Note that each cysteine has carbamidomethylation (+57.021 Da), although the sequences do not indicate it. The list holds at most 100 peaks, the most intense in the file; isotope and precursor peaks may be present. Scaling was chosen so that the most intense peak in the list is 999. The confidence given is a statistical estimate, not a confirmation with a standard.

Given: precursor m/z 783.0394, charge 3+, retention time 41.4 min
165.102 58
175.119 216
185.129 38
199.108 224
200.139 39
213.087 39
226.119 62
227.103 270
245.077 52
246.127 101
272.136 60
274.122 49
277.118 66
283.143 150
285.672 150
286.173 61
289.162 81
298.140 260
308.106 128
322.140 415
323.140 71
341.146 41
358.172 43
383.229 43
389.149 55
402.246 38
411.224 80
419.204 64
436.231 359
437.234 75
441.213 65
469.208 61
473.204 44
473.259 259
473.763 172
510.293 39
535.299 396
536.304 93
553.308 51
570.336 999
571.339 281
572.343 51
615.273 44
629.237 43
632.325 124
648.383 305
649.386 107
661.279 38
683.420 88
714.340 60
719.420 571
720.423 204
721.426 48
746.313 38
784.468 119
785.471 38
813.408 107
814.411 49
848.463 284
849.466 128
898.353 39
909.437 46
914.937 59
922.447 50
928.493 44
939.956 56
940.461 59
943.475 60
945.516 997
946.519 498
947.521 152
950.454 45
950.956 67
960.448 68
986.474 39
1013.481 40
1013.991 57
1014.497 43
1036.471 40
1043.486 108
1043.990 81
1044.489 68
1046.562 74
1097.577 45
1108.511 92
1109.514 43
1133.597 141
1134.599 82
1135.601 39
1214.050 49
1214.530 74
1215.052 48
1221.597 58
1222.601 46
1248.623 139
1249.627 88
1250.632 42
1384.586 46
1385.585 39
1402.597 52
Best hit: TGYFCIDNKDSTPEALVFNR [99%]
Modified residues: only the fixed ones
Molecular formula: C103H155N27O34S
Precursor mass error: +0.6 ppm
Explained intensity: 66%
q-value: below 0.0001
Measured neutral mass: 2346.096 Da
Marked peaks: y1 at 175.119 | int(AL) at 185.129 | int(TP) at 199.108 | int(PE) at 227.103 | int(CI-28) at 246.127 | y2-17 at 272.136 | int(CI) at 274.122 | y2 at 289.162 | int(PEA) at 298.140 | int(FC) at 308.106 | b3 at 322.140 | b3 iso1 at 323.140 | int(DNK) at 358.172 | int(CID) at 389.149 | int(PEAL) at 411.224 | y3-17 at 419.204 | y3 at 436.231 | y3 iso1 at 437.234 | a4 at 441.213 | b4 at 469.208 | y8^2+ at 473.259 | y8^2+ iso1 at 473.763 | int(PEALV) at 510.293 | y4 at 535.299 | y4 iso1 at 536.304 | b5 at 629.237 | y5 at 648.383 | y5 iso1 at 649.386 | y6 at 719.420 | y6 iso1 at 720.423 | y6 iso2 at 721.426 | y7 at 848.463 | y7 iso1 at 849.466 | y8-17 at 928.493 | y16^2+ at 939.956 | y16^2+ iso1 at 940.461 | y8 at 945.516 | y8 iso1 at 946.519 | y8 iso2 at 947.521 | y17^2+ at 1013.481 | y17^2+ iso1 at 1013.991 | y17^2+ iso2 at 1014.497 | y9 at 1046.562 | y10 at 1133.597 | y10 iso1 at 1134.599 | y10 iso2 at 1135.601 | y11 at 1248.623 | y11 iso1 at 1249.627 | y11 iso2 at 1250.632 | b12-18 at 1384.586 | b12-18 iso1 at 1385.585 | b12 at 1402.597

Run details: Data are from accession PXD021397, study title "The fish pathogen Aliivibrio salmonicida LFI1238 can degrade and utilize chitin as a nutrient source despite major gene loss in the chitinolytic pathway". Sample from Aliivibrio salmonicida LFI1238. Cultures in minimal medium with 1% beta-chitin harvested at mid-exponential phase; supernatant, pellet and chitin-bound fractions; BugBuster lysis, TCA precipitation, short SDS-gel cleanup, in-gel trypsin digestion, C18 ZipTip; label-free LC-MS/MS on Q Exactive. Sample conditions: strain: LFI1238; medium: minimal medium with 1% beta-chitin as sole carbon source; time: mid-exponential phase. The sample was digested using trypsin. MS2 spectra: HCD, acquired on Q Exactive.